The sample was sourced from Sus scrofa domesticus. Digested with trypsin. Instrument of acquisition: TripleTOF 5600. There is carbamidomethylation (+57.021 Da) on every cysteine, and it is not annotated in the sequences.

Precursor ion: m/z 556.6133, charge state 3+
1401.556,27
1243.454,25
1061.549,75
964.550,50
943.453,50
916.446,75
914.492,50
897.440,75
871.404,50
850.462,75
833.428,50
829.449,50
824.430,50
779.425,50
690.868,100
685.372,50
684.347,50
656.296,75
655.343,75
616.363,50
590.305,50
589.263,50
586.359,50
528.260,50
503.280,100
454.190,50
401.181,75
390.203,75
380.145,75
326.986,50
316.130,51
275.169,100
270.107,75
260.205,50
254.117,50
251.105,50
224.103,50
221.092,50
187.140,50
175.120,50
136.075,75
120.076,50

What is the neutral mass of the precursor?
Applying (m/z − 1.00728) × 3 yields 1666.818 Da.

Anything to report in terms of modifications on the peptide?
None.

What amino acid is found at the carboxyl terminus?
K, that is, lysine.

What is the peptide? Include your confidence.
DYTINPNAYLLDQK
Conf.: confident

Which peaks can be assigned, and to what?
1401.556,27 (n/a)
1243.454,25 (n/a)
1061.549,75 (y9)
964.550,50 (n/a)
943.453,50 (n/a)
916.446,75 (n/a)
914.492,50 (n/a)
897.440,75 (n/a)
871.404,50 (n/a)
850.462,75 (y7)
833.428,50 (y7-NH3)
829.449,50 (n/a)
824.430,50 (n/a)
779.425,50 (y6)
690.868,100 (n/a)
685.372,50 (n/a)
684.347,50 (n/a)
656.296,75 (n/a)
655.343,75 (n/a)
616.363,50 (y5)
590.305,50 (n/a)
589.263,50 (b5-H2O)
586.359,50 (n/a)
528.260,50 (n/a)
503.280,100 (y4)
454.190,50 (n/a)
401.181,75 (n/a)
390.203,75 (n/a)
380.145,75 (b3)
326.986,50 (n/a)
316.130,51 (n/a)
275.169,100 (y2)
270.107,75 (n/a)
260.205,50 (n/a)
254.117,50 (n/a)
251.105,50 (a2)
224.103,50 (n/a)
221.092,50 (n/a)
187.140,50 (n/a)
175.120,50 (n/a)
136.075,75 (imm(Y))
120.076,50 (n/a)